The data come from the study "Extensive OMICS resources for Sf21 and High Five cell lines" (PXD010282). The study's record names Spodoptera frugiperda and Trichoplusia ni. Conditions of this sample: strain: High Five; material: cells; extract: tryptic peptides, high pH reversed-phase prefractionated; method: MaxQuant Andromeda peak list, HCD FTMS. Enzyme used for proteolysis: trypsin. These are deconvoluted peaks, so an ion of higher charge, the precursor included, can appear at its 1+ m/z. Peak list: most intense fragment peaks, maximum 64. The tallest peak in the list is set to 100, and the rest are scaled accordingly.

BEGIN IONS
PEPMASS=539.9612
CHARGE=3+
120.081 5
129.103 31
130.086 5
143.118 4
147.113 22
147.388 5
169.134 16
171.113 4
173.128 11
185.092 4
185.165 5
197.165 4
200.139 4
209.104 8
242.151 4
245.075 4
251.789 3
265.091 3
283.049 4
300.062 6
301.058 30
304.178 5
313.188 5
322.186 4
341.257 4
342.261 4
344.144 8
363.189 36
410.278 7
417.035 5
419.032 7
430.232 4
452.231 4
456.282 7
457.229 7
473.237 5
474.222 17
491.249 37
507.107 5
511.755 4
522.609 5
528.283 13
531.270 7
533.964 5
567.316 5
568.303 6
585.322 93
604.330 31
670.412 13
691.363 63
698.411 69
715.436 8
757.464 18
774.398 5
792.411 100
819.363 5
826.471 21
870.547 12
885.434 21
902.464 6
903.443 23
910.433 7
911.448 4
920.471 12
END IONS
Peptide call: KLVDELQTSLQSEK (confidence 99%)
Mods: none; Precursor mass error: -0.2 ppm; Matched intensity: 71%; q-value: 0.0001; Order not fixed by the main ion series: K1-V3, S12-E13
Identified fragments:
| m/z | ion |
|---|---|
| 129.103 | y1-H2O |
| 130.086 | y1-NH3 |
| 147.113 | y1 |
| 242.151 | internal LQ |
| 245.075 | internal DE |
| 341.257 | b3 |
| 344.144 | internal VDE |
| 363.189 | y3 |
| 430.232 | internal LQTS |
| 452.231 | y8-NH3 2+ |
| 456.282 | b4 |
| 457.229 | internal LVDE |
| 473.237 | y4-H2O |
| 474.222 | y4-NH3 |
| 491.249 | y4 |
| 533.964 | precursor-H2O 3+ |
| 567.316 | b5-H2O |
| 568.303 | b5-NH3 |
| 585.322 | b5 |
| 604.330 | y5 |
| 670.412 | a6 |
| 691.363 | y6 |
| 698.411 | b6 |
| 774.398 | y7-H2O |
| 792.411 | y7 |
| 826.471 | b7 |
| 902.464 | y8-H2O |
| 903.443 | y8-NH3 |
| 920.471 | y8 |